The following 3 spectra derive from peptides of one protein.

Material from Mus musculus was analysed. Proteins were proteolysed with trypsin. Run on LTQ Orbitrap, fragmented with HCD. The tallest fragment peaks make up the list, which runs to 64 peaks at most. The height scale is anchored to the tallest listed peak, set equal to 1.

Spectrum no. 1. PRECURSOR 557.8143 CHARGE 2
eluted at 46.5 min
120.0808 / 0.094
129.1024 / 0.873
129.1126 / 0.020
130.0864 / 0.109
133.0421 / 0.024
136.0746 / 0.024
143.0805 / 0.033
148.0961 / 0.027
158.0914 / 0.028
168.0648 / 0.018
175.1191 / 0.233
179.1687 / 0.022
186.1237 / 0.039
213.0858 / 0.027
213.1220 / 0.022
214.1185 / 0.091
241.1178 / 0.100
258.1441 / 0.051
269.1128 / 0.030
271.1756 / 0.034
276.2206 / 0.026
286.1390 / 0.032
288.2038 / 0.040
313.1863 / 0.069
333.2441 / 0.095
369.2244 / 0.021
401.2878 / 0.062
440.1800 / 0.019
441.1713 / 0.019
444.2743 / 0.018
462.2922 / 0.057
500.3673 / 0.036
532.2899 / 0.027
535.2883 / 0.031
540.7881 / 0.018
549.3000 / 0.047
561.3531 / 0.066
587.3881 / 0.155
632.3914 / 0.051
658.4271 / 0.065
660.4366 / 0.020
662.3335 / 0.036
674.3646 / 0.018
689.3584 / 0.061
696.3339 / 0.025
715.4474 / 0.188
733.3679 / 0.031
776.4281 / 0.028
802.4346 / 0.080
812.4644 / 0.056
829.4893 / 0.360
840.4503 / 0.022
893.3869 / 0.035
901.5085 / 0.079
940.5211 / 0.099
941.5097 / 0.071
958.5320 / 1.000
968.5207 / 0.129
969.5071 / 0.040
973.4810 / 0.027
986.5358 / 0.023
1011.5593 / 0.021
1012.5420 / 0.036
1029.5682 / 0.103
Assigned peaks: 175.1191 = y1 +R, 288.2038 = y2 +L, 401.2878 = y3 +I, 587.3881 = y5 +SV, 658.4271 = y6 +A, 715.4474 = y7 +G, 829.4893 = y8 +N, 958.5320 = y9 +E, 286.1390 = b2 +[+28.0313]-QE, 158.0914 = y1-NH3, 271.1756 = y2-NH3, 812.4644 = y8-NH3, 941.5097 = y9-NH3, 269.1128 = b2-NH3, 440.1800 = b4-NH3, 696.3339 = b7-H2O, 129.1024 = a1, 258.1441 = a2, 549.3000 = prec-NH3²⁺, 129.1126 = immonium R
Best hit: [+28.0313]-QENGASVILR, 90%

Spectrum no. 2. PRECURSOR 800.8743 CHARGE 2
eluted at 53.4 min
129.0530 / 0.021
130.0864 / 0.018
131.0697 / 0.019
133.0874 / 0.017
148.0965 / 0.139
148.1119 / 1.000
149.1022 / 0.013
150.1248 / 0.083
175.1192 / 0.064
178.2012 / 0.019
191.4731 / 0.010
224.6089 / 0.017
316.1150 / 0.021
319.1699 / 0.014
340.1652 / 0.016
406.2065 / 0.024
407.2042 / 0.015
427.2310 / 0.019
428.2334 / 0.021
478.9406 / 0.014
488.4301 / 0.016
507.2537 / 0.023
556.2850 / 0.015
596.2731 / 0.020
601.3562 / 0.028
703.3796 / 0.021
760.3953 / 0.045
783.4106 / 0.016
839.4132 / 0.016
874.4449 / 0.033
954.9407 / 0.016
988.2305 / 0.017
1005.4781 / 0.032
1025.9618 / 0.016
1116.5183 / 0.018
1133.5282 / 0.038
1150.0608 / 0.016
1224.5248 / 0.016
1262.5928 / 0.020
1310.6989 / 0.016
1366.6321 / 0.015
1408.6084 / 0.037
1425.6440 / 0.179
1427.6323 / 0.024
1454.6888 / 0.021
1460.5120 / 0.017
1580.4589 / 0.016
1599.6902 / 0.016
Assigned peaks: 175.1192 = y1 +R, 319.1699 = y3 +GS, 406.2065 = y4 +S, 507.2537 = y5 +T, 703.3796 = y7 +PV, 760.3953 = y8 +G, 874.4449 = y9 +N, 1005.4781 = y10 +M, 1133.5282 = y11 +Q, 1262.5928 = y12 +E, 1425.6440 = y13 +Y, 596.2731 = b4, 1116.5183 = y11-NH3, 1408.6084 = b13-H2O, 148.1119 = a1
Best hit: [+28.0313]-FYEQMNGPVTSGSR, 90%

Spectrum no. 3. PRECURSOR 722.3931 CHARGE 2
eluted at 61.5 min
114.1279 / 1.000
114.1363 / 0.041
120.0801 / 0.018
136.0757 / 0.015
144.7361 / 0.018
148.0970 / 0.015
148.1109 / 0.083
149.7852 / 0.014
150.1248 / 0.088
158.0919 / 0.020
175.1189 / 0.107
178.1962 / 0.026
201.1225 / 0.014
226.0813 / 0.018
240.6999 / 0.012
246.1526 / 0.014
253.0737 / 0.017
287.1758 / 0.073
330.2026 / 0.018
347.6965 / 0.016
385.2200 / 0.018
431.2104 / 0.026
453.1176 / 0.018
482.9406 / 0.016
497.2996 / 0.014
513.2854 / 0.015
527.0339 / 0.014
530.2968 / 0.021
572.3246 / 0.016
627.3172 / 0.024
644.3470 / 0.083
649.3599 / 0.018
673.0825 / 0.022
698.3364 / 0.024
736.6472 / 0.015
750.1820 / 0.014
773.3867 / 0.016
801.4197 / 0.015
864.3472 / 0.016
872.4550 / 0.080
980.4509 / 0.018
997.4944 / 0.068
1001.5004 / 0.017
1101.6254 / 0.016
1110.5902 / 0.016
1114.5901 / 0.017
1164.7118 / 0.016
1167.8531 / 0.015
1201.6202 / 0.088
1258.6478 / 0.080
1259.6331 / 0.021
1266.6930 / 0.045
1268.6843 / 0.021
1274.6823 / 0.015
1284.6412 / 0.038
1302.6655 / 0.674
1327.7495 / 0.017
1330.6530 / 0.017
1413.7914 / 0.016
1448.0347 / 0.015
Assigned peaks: 175.1189 = y1 +R, 530.2968 = y4 +QNL, 644.3470 = y5 +N, 773.3867 = y6 +E, 872.4550 = y7 +V, 1001.5004 = y8 +E, 1114.5901 = y9 +L, 1201.6202 = y10 +S, 1302.6655 = y11 +T, 330.2026 = b3 +[+28.0313]-ITS, 572.3246 = b5 +LE, 158.0919 = y1-NH3, 385.2200 = y3-NH3, 513.2854 = y4-NH3, 627.3172 = y5-NH3, 1284.6412 = y11-H2O, 114.1279 = a1, 201.1225 = internal SL, 431.2104 = internal TSLE
Best hit: [+28.0313]-ITSLEVENQNLR, 90%

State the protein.
Elongation factor 1-delta (Eef1d, P57776).

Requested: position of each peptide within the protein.
FYEQMNGPVTSGSR (25-38), QENGASVILR (39-48), ITSLEVENQNLR (84-95).

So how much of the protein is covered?
They cover 36 of 281 residues (13%).